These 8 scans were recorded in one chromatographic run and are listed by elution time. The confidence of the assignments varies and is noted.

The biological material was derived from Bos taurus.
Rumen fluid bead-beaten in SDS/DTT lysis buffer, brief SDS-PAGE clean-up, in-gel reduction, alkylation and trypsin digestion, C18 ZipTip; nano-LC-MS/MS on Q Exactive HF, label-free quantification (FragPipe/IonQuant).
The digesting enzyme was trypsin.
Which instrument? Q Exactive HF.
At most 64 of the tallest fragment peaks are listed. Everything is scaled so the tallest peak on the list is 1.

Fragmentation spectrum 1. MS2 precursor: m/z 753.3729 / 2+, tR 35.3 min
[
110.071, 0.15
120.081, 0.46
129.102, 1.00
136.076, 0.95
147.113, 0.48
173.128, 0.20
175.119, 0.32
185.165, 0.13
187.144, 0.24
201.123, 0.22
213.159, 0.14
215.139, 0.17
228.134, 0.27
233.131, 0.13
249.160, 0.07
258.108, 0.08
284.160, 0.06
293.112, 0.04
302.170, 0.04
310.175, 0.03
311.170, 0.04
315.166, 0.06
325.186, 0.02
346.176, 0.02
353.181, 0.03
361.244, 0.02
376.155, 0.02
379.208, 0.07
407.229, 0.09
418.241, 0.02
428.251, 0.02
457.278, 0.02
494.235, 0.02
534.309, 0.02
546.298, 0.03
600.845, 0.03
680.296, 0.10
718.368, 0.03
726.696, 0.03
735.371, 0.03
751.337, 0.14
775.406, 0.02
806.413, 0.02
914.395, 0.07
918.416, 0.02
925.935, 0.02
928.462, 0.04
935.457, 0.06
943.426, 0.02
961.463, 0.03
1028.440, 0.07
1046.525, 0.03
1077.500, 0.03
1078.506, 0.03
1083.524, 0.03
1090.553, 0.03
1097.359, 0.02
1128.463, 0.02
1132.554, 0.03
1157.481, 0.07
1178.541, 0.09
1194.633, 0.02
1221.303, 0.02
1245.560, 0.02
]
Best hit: INVTC[+57.0215]EELQSVGR isolated at M+1 (0.50); or anything else (0.50)
Precursor neutral mass: 1504.731 Da (M+1 peak)
Peak annotations: 175.119 y1, 228.134 b2, 310.175 b3-NH3, 418.241 y4, 428.251 b4, 546.298 y5, 1077.500 y9, 1078.506 y9 M+1, 1178.541 y10

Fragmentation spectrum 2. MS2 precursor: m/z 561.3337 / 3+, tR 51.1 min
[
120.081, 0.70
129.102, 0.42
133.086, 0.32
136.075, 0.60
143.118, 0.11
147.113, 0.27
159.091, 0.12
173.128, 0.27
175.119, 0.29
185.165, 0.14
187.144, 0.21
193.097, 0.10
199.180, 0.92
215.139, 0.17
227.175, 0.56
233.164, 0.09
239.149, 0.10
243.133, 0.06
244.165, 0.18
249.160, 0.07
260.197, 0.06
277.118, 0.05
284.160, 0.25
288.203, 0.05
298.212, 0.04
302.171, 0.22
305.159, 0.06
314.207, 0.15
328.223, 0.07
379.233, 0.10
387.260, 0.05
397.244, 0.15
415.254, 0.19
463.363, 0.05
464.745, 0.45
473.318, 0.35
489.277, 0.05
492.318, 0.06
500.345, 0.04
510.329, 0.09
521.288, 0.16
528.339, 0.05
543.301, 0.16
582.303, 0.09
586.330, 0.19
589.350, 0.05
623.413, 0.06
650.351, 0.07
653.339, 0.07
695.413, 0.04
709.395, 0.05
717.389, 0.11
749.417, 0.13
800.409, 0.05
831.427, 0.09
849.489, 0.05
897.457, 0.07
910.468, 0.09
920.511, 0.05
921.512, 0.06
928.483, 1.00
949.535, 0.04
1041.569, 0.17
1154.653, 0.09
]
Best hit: ILTSILLPNEN[+0.9840]GKLR (0.98)
Organism: Bos taurus
Precursor neutral mass: 1680.979 Da
Peak annotations: 175.119 y1, 187.144 internal LT-CO, 199.180 a2, 215.139 internal LT, 227.175 b2, 284.160 internal LTS-H2O, 288.203 y2, 302.171 internal LTS, 314.207 internal SIL, 328.223 b3, 387.260 a4, 397.244 b4-H2O, 415.254 b4, 464.745 y8++, 473.318 y4, 500.345 a5, 510.329 b5-H2O, 521.288 y9++, 528.339 b5, 623.413 b6-H2O, 717.389 y6, 831.427 y7, 910.468 y8-H2O, 928.483 y8, 1041.569 y9, 1154.653 y10

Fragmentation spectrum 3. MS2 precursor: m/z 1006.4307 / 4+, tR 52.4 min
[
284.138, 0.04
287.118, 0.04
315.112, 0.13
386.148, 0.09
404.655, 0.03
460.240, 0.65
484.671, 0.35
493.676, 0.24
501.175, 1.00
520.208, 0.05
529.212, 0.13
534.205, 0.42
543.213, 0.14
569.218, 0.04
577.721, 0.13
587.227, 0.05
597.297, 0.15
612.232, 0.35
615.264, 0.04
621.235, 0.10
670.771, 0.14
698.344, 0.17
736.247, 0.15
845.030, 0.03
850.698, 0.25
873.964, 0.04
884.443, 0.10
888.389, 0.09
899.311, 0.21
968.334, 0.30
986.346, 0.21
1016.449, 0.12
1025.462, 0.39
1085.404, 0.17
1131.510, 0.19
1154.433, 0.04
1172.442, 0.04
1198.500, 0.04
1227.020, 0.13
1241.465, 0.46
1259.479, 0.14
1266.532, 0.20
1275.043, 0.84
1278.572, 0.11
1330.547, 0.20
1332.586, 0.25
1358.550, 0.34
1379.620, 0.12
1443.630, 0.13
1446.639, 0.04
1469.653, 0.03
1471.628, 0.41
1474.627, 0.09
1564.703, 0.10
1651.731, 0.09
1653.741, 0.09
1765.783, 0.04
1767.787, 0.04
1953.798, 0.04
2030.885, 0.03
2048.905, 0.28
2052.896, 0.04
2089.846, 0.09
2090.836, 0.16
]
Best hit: RDSC[+57.0215]GC[+57.0215]YSVSSVLPGC[+57.0215]ADPWNSGQTFSC[+57.0215]SVTHPESK isolated at M+3 (0.90); or RDSC[+57.0215]GC[+57.0215]YSVSSVLPGC[+57.0215]ADPWN[+0.9840]SGQTFSC[+57.0215]SVTHPESK isolated at M+2 (0.05)
The 1 Da shift has two readings: isotope or deamidation.
Precursor neutral mass: 4021.694 Da (M+3 peak)
Peak annotations (top candidate): 284.138 internal PW, 315.112 internal PGC[+57.0215], 386.148 internal PGC[+57.0215]A, 460.240 y4, 484.671 b8-H2O++, 493.676 b8++, 501.175 internal PGC[+57.0215]AD, 534.205 b9-H2O++, 543.213 b9++, 577.721 b10-H2O++, 597.297 y5, 621.235 b11-H2O++, 670.771 b12-H2O++, 698.344 y6, 736.247 b6, 884.443 y8, 899.311 b7, 968.334 b8-H2O, 986.346 b8, 1016.449 y18-NH3++, 1085.404 b9, 1131.510 y10, 1154.433 b10-H2O, 1172.442 b10, 1241.465 b11-H2O, 1259.479 b11, 1266.532 y23-NH3++, 1275.043 y23++, 1278.572 y11, 1330.547 a12, 1358.550 b12, 1379.620 y12, 1443.630 a13, 1471.628 b13, 1564.703 y14, 1651.731 y15, 1765.783 y16, 1953.798 b18-H2O, 2030.885 y18-H2O, 2048.905 y18

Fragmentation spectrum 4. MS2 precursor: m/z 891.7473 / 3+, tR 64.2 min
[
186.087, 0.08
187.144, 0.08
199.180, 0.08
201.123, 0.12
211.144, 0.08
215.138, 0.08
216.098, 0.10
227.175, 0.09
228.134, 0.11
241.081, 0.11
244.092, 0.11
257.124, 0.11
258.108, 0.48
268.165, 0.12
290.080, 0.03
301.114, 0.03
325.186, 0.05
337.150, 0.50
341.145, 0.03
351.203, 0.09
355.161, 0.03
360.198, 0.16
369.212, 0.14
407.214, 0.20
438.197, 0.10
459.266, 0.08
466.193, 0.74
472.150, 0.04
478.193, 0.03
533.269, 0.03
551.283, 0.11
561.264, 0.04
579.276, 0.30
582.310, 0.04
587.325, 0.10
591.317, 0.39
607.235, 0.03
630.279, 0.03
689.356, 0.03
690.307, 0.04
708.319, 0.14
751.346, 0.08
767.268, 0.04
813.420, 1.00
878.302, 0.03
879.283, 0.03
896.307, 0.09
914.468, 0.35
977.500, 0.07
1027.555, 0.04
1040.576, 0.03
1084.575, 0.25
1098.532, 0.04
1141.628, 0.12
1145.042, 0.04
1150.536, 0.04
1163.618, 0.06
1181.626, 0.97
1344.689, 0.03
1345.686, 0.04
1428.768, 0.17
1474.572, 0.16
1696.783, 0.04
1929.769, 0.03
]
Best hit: Q[+0.9840]PQEIEC[+57.0215]EAENYPGLTPEQVGQR (0.80); or QPQEIEC[+57.0215]EAENYPGLTPEQVGQR isolated at M+1 (0.05); or anything else (0.15)
The 1 Da shift has two readings: isotope or deamidation.
Organism: Bos taurus
Precursor neutral mass: 2672.220 Da
Peak annotations (top candidate): 186.087 internal GQ, 187.144 internal LT-CO, 215.138 internal LT, 216.098 internal EN-CO, 228.134 internal QV, 244.092 internal EN, 258.108 internal QE, 268.165 internal PGL, 290.080 internal EC[+57.0215], 337.150 b3-H2O, 355.161 b3, 360.198 y3, 369.212 internal PGLT, 407.214 y7++, 459.266 y4, 466.193 b4-H2O, 478.193 internal AENY, 579.276 b5-H2O, 582.310 y11-H2O++, 587.325 y5, 591.317 y11++, 708.319 b6-H2O, 813.420 y7, 914.468 y8, 1027.555 y9, 1084.575 y10, 1163.618 y11-H2O, 1181.626 y11, 1344.689 y12, 1345.686 y12 M+1, 1474.572 b12-H2O

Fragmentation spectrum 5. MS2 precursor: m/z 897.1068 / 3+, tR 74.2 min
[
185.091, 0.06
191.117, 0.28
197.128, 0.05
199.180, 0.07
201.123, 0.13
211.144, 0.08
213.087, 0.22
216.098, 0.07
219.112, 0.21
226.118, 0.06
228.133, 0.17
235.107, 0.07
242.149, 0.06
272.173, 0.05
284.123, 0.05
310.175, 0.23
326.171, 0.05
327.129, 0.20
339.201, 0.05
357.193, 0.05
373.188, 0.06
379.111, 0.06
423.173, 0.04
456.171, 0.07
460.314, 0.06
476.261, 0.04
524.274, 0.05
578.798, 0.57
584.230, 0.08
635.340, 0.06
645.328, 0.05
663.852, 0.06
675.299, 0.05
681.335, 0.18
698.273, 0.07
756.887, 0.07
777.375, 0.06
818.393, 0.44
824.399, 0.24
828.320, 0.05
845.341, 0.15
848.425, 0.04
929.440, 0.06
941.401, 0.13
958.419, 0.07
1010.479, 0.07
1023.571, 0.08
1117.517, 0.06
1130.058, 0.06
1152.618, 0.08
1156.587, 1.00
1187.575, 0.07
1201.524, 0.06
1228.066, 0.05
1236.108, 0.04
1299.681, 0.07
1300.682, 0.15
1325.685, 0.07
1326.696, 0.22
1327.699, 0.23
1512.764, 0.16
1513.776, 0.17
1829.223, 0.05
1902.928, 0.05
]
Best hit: FAPDNEQNFLWGLPLQHGWQYK isolated at M+1 (0.40); or FAPDNEQN[+0.9840]FLWGLPLQHGWQYK (0.20); or FAPDN[+0.9840]EQNFLWGLPLQHGWQYK (0.20); or FAPDNEQ[+0.9840]NFLWGLPLQHGWQYK (0.05)
The 1 Da shift has two readings: isotope or deamidation.
Organism: Bos taurus
Precursor neutral mass: 2688.299 Da (M+1 peak)
Peak annotations (top candidate): 185.091 internal PD-CO, 191.117 a2, 211.144 internal LP, 213.087 internal PD, 219.112 b2, 242.149 internal LQ, 284.123 internal APD, 310.175 y2, 327.129 internal PDN, 339.201 internal PLQ, 357.193 internal LWG, 456.171 internal PDNE, 476.261 internal PLQH, 578.798 y9++, 584.230 internal PDNEQ, 635.340 y10++, 663.852 y11++, 681.335 y5, 698.273 internal PDNEQN, 756.887 y12++, 818.393 y6, 1117.517 b19-NH3++, 1156.587 y9, 1326.696 y11, 1327.699 y11 M+1, 1512.764 y12, 1513.776 y12 M+1

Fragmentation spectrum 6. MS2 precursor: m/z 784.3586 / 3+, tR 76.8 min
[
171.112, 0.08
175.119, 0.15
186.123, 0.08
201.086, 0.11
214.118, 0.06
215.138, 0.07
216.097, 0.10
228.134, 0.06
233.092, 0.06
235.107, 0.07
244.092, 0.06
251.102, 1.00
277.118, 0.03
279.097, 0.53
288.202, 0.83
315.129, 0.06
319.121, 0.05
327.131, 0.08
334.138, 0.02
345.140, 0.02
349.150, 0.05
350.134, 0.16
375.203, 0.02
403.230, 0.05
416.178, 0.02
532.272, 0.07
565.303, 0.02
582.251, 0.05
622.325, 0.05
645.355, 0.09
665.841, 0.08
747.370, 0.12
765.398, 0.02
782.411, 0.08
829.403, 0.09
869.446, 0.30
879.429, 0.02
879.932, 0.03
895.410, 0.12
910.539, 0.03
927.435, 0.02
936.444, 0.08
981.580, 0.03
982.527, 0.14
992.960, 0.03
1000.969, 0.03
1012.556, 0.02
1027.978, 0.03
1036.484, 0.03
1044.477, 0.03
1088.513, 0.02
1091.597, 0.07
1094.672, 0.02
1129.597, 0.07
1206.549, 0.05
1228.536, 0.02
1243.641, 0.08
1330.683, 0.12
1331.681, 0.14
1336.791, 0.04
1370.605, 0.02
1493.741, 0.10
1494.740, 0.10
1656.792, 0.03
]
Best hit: DYAENTYYSNFISHLEDIR isolated at M+1 (0.99)
Organism: Bos taurus
Precursor neutral mass: 2350.054 Da (M+1 peak)
Peak annotations: 175.119 y1, 201.086 internal AE, 216.097 internal NT, 235.107 internal YA, 244.092 internal EN, 251.102 a2, 279.097 b2, 288.202 y2, 315.129 internal AEN, 327.131 internal YY, 345.140 internal ENT, 349.150 internal SNF, 350.134 b3, 375.203 internal NFI, 403.230 y3, 416.178 internal AENT, 532.272 y4, 565.303 y9++, 622.325 y10++, 645.355 y5, 665.841 y11++, 747.370 y12++, 782.411 y6, 869.446 y7, 879.429 y14++, 879.932 y14++ M+1, 927.435 y15-H2O++, 936.444 y15++, 982.527 y8, 1000.969 y16++, 1027.978 y17-NH3++, 1036.484 y17++, 1129.597 y9, 1243.641 y10, 1330.683 y11, 1331.681 y11 M+1, 1493.741 y12, 1494.740 y12 M+1, 1656.792 y13

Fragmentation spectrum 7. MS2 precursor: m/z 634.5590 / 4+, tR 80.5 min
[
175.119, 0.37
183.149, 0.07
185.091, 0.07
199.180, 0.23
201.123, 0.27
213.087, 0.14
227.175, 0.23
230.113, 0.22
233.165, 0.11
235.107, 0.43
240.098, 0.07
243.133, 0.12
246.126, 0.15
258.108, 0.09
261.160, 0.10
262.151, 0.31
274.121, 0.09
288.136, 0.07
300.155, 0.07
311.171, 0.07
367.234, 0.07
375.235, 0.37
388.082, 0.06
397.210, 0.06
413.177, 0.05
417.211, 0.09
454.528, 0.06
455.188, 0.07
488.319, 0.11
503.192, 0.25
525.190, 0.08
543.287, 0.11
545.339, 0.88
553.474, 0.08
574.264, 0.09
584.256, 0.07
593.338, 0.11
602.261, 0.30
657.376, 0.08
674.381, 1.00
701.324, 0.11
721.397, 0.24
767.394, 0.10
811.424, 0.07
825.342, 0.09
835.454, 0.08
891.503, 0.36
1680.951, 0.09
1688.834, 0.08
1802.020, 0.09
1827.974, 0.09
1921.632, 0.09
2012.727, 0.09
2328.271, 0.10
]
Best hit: C[+57.0215]LNDVVEETQQTENSLEGLISR isolated at M+1 (0.85); or anything else (0.15)
Precursor neutral mass: 2534.207 Da (M+1 peak)
Peak annotations: 175.119 y1, 199.180 internal LI-CO, 201.123 internal SL, 227.175 internal LI, 230.113 internal TQ, 243.133 internal LE, 246.126 a2, 262.151 y2, 274.121 b2, 300.155 internal LEG, 375.235 y3, 488.319 y4, 503.192 b4, 545.339 y5, 574.264 a5, 602.261 b5, 674.381 y6, 701.324 b6

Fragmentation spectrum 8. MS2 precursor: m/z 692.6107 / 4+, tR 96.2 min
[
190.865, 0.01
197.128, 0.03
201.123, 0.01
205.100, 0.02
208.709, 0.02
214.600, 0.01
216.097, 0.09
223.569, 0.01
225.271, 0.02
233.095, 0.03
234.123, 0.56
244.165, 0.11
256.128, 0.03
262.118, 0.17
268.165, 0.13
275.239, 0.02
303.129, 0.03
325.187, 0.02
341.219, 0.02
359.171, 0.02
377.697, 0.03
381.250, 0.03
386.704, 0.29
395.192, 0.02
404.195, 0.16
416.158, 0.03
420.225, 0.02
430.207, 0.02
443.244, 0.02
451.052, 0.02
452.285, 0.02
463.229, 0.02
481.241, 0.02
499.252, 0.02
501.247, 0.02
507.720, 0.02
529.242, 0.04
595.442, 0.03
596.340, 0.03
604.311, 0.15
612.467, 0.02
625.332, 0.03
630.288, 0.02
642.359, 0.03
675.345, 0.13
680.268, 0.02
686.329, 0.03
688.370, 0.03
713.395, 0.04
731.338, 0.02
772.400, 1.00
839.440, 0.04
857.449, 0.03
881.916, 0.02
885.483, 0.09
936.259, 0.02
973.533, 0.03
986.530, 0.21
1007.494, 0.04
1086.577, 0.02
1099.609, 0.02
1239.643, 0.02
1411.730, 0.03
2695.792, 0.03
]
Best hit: NFPAVLAGSLYTMSSQLTLPASLC[+57.0215]PK isolated at M+1 (0.98)
Precursor neutral mass: 2766.414 Da (M+1 peak)
Peak annotations: 201.123 internal SL, 205.100 internal TM-CO, 216.097 internal SQ, 233.095 internal TM, 234.123 a2, 244.165 y2, 256.128 internal PAS, 262.118 b2, 268.165 internal PAV, 303.129 internal SSQ, 341.219 internal VLAG, 359.171 b3, 377.697 y7-H2O++, 381.250 internal PAVL, 386.704 y7++, 404.195 y3, 430.207 b4, 443.244 y8++, 452.285 internal PAVLA, 529.242 internal PASLC[+57.0215], 604.311 y5, 625.332 b6-NH3, 642.359 b6, 675.345 y6, 713.395 b7, 772.400 y7, 839.440 b9-H2O, 857.449 b9, 885.483 y8, 986.530 y9, 1099.609 y10